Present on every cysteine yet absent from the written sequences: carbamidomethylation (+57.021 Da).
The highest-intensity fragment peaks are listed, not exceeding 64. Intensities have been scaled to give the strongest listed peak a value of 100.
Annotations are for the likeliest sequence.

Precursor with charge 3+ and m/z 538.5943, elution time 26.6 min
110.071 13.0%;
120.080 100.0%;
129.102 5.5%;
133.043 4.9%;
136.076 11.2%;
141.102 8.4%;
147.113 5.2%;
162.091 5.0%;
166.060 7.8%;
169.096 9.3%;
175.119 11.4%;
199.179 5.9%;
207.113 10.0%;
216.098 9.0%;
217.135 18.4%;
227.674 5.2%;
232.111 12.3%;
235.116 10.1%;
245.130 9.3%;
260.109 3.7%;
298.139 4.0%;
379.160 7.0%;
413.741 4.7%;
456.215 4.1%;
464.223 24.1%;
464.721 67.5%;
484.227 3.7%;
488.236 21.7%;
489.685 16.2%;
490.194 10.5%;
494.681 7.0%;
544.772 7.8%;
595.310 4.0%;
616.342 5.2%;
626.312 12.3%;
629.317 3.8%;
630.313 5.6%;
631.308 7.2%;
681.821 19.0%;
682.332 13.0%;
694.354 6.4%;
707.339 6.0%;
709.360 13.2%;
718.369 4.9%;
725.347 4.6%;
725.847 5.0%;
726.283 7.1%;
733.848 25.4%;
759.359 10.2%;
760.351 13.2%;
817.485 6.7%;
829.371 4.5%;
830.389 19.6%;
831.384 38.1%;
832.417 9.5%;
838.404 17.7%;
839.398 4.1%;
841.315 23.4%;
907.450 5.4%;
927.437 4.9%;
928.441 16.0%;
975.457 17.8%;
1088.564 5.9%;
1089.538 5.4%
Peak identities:
imm. H: 110.071
imm. F: 120.080
imm. Y: 136.076
y1: 175.119
a2: 207.113
int(SQY): 379.160
y8++: 488.236
y9++: 544.772
y5: 595.310
y10++: 626.312
y11-NH3++: 681.821
y6: 709.360
y12-NH3++: 725.347
y12-NH3++ 13C: 725.847
y12++: 733.848
b6-NH3: 759.359
y7: 838.404
y8: 975.457
y9: 1088.564
Best match: FSQYLHENASYVR
How sure: 0.99
Mods: none; Chemical formula: C73H104N20O22; Bond coverage: 8 of 12; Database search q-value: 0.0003; Species: Homo sapiens

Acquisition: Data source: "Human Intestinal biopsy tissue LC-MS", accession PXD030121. Species of origin: Homo sapiens. Conditions of this sample: material: colon biopsy tissue; clinical group: severe ulcerative colitis; treatment: none (no infliximab history). Proteolysis: trypsin. Instrument and fragmentation method: Orbitrap Exploris 480, HCD.